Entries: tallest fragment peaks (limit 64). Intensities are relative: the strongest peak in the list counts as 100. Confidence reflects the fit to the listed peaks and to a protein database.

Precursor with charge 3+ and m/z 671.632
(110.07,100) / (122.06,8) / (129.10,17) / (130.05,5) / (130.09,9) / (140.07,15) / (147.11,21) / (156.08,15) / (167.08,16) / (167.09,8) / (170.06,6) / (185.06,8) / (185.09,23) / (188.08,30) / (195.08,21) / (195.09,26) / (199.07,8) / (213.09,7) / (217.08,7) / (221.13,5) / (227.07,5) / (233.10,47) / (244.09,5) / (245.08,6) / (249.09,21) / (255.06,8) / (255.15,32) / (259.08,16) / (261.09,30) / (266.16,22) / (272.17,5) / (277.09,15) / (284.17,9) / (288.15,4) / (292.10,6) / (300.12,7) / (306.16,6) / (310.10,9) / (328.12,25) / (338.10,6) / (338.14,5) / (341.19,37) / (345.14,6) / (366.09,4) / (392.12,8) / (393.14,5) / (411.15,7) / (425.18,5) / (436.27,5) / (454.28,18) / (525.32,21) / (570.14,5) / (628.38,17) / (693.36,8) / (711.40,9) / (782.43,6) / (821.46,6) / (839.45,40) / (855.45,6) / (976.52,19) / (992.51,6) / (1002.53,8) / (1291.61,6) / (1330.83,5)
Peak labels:
147.11 y1 +K
284.17 y2 +H
341.19 y3 +G
454.28 y4 +L
525.32 y5 +A
711.40 y6 +W
782.43 y7 +A
839.45 y8 +G
976.52 y9 +H
1291.61 y12 +DAE
277.09 b2 +M[+15.9949]E
392.12 b3 +D
129.10 y1-H2O
130.09 y1-NH3
266.16 y2-H2O
436.27 y4-H2O
213.09 b2-CH4SO
259.08 b2-H2O
328.12 b3-CH4SO
249.09 a2
338.14 int(AEH)
345.14 int(TQD)
110.07 imm. H
Putative IDs:
- M[+15.9949]EDTTQDAEHGAWALGHK, 99%
Modifications: oxidation on M1
Chemical formula: C84H125N25O31S
Explained intensity: 49%
Residues the ladder does not order: M1-E2, T4-Q6, D7-E9

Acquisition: Organism of origin: Homo sapiens. Digestion of the proteins employed trypsin. The method of fragmentation was HCD.